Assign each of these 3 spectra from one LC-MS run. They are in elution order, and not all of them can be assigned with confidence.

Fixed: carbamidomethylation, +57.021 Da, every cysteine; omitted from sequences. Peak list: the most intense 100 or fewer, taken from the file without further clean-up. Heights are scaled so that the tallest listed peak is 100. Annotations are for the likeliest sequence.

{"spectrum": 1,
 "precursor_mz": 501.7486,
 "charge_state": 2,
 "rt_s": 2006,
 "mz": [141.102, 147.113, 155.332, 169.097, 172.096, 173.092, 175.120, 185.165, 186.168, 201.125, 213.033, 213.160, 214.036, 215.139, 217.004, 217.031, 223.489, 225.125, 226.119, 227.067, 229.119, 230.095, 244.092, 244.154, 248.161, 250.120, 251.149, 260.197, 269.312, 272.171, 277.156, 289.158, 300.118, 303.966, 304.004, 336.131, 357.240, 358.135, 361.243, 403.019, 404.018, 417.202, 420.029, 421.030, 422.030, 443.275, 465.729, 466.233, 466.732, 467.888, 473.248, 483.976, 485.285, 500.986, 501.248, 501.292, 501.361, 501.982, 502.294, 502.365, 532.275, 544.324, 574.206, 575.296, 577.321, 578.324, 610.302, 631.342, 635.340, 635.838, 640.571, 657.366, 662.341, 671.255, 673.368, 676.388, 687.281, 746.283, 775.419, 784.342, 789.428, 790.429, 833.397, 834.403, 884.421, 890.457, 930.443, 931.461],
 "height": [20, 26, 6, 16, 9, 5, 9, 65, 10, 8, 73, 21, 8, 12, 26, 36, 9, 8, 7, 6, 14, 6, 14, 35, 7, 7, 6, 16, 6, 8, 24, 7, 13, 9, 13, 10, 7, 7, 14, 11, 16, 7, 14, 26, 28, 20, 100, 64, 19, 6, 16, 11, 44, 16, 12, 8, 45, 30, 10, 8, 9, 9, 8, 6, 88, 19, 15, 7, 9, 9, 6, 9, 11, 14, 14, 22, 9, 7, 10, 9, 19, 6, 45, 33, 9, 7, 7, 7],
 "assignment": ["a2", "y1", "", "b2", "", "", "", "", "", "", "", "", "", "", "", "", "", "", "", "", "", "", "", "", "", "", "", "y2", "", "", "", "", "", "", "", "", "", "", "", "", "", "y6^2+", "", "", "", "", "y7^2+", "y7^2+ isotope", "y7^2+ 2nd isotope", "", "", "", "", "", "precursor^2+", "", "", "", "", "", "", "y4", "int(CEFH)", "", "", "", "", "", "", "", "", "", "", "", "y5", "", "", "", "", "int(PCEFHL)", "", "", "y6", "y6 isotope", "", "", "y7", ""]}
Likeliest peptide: APCEFHLK selected as M+1
P(correct): 0.99
Protein match: Phosphorylase, glycogen, muscle b isoform X1 (pygmb, A0AC58FYK6); Residues: 249-256

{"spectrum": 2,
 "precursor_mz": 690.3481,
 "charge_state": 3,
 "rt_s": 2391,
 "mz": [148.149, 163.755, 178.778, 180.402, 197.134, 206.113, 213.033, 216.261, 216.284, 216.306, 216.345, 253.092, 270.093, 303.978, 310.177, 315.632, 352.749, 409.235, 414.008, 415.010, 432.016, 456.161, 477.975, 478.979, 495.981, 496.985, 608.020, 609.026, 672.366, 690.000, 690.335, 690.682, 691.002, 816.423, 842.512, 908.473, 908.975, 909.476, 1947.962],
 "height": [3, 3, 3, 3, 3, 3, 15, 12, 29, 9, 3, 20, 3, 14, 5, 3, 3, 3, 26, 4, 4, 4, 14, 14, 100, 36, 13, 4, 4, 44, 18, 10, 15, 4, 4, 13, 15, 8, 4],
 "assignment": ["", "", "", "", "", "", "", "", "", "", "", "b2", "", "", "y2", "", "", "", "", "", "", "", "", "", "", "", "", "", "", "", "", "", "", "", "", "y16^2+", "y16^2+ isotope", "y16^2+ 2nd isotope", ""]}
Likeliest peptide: HDPQGEIRPSPPGQYVYK selected as M+1
P(correct): 0.60

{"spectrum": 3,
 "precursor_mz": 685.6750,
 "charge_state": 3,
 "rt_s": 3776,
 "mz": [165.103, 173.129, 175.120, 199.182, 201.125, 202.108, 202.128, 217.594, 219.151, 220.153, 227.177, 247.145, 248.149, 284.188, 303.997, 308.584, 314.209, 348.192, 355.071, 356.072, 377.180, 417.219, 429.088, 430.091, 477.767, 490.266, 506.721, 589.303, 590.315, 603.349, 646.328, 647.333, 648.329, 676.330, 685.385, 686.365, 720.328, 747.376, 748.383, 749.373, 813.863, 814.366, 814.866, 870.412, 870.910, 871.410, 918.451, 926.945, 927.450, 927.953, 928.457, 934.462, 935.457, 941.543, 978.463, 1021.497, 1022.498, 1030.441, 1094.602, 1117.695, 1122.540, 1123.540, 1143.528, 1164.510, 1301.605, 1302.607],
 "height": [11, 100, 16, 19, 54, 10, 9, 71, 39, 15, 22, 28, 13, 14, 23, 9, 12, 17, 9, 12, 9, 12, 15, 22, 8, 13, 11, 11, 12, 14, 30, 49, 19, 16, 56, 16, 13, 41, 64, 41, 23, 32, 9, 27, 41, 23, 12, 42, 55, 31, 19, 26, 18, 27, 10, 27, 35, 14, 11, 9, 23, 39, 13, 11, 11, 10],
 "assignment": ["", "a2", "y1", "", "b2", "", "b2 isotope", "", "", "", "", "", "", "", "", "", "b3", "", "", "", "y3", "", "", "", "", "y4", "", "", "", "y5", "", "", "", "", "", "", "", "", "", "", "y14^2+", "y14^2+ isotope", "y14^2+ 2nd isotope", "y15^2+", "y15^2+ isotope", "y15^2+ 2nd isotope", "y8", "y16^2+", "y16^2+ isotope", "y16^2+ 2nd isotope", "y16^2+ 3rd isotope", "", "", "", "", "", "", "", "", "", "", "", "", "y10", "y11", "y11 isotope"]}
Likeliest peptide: TVILSTHHMDEADLLSDR selected as M+2
P(correct): 0.99
Protein match: P-type phospholipid transporter (abca4b, F1R045); Residues: 1163-1180

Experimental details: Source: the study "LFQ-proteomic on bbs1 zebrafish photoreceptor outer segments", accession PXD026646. The sample is from Danio rerio. Recorded for this sample: material: photoreceptor outer segments (retina); genotype: wild type sibling; time: adult, 5 months; extract: sucrose gradient enriched outer segments. Protease for the digest: trypsin. The fragmentation method was HCD, and the measurements were made on Q Exactive HF.